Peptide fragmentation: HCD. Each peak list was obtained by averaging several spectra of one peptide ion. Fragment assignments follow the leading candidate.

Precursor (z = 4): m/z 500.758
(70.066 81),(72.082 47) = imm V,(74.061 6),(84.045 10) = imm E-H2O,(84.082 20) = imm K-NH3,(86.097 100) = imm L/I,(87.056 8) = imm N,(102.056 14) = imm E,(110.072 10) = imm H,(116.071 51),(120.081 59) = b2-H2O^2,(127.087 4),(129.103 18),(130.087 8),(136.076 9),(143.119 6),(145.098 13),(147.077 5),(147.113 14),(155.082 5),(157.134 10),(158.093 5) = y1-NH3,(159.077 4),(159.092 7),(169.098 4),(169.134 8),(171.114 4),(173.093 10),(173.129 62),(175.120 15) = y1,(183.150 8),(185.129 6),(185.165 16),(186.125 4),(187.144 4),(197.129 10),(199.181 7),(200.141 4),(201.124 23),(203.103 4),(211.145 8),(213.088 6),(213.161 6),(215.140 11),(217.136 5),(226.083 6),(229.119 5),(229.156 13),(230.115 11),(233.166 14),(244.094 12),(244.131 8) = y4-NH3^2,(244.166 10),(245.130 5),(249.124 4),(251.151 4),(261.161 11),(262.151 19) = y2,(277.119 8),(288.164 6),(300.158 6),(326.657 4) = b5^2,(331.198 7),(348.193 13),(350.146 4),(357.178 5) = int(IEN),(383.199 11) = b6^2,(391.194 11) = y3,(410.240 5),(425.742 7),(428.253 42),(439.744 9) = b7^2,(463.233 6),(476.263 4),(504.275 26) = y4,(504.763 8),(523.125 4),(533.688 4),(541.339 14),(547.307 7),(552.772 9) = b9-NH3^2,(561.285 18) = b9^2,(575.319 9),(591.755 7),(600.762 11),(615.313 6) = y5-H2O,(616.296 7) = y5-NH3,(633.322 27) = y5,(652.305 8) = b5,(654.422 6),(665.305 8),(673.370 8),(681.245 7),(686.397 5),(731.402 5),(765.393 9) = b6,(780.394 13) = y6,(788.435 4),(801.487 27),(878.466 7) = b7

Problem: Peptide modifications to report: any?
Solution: Nope.

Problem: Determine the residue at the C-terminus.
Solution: That is arginine (R).

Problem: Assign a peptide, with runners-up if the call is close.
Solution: KQEHELIENVFELESR
Assignment confidence: 99%

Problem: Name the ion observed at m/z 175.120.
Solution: The peak at m/z 175.120 comes from y1, that is, the last residue (R), charge 1+.

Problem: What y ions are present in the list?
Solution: y1, y2, y3, y4, y5 and y6.

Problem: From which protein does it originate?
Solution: Polyamine export protein (paeA, P0AE45), residues 195 to 210.

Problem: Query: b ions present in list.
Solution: b5, b6, b7 and b9.